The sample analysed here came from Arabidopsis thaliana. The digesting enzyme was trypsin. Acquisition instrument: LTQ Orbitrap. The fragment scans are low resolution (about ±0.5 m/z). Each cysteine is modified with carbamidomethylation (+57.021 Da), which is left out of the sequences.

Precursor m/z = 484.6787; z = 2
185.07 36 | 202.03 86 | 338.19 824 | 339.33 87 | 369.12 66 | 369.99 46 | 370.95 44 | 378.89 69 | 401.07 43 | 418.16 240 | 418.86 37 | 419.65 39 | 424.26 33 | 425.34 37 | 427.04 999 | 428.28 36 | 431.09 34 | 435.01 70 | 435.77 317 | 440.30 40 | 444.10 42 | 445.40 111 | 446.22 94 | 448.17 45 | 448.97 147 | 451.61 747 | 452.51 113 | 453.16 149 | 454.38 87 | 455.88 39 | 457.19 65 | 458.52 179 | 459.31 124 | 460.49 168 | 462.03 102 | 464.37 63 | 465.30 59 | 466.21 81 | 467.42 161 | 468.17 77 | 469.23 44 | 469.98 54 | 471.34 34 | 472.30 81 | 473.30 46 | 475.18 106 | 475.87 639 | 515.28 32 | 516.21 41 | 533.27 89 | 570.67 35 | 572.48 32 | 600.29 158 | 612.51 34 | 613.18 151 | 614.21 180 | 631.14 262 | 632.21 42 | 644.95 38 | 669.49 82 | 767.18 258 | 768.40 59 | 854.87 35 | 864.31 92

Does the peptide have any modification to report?
Yes, it carries phosphorylation on S3.

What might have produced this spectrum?
NSS(+79.97)FDYR (probable, 95%)

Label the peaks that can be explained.
338.19	y2 +YR
453.16	y3 +D
600.29	y4 +F
767.18	y5 +S(+79.97)
202.03	b2 +NS
369.12	b3 +S(+79.97)
516.21	b4 +F
631.14	b5 +D
185.07	b2-NH3
418.16	b4-H3PO4
533.27	b5-H3PO4
613.18	b5-H2O
614.21	b5-NH3
435.77	parent-H3PO4 2+
475.87	parent-H2O 2+
632.21	b5 isotope

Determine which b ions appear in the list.
b2, b3, b4 and b5.

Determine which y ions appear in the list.
y2, y3, y4 and y5.

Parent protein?
Probable protein phosphatase 2C 33 (PPC6-1, Q9M8R7), residues 38 to 44 (other genes whose proteins hold it: 1).

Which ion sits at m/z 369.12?
m/z: 369.12 | Ion: b3 | Description: the first 3 residues (NSS), charge 1+